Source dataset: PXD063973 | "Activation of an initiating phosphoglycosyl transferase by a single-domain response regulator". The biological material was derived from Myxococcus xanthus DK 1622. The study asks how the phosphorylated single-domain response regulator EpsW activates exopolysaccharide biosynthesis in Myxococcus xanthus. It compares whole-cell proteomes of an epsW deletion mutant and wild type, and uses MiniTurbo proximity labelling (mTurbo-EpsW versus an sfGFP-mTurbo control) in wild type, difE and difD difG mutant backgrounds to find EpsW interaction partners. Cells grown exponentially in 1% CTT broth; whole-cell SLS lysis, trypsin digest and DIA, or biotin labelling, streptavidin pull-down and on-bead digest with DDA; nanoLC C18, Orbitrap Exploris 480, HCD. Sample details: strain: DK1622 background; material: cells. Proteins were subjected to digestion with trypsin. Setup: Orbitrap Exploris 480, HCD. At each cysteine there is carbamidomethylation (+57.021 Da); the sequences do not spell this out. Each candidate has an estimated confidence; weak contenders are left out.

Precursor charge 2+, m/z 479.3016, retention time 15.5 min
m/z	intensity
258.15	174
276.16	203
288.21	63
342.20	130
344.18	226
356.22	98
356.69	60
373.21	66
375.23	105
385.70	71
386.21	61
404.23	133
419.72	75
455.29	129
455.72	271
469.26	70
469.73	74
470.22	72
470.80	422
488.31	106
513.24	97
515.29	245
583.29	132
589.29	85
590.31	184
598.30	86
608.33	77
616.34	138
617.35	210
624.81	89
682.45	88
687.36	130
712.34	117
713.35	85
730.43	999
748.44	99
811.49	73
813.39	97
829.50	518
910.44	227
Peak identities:
276.16: y2 +EK
375.23: y3 +V
488.31: y4 +L
617.35: y5 +E
730.43: y6 +I
829.50: y7 +V
682.45: b6
811.49: b7 +E
258.15: y2-H2O
470.80: p-NH3^2
342.20: int(VIE)
356.22: int(IEL)
455.29: int(VIEL)
Shortlist: {"KVIELVEK": "99%"}
Chemical formula: C44H80N10O13; Calculated monoisotopic mass: 956.5906 Da; Cleavages seen: 7 of 7; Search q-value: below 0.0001; Protein match: Sigma-54 dependent DNA-binding reponse regulator Nla6 (nla6, Q1D552); Protein positions: 152-159; Taxon: Myxococcus xanthus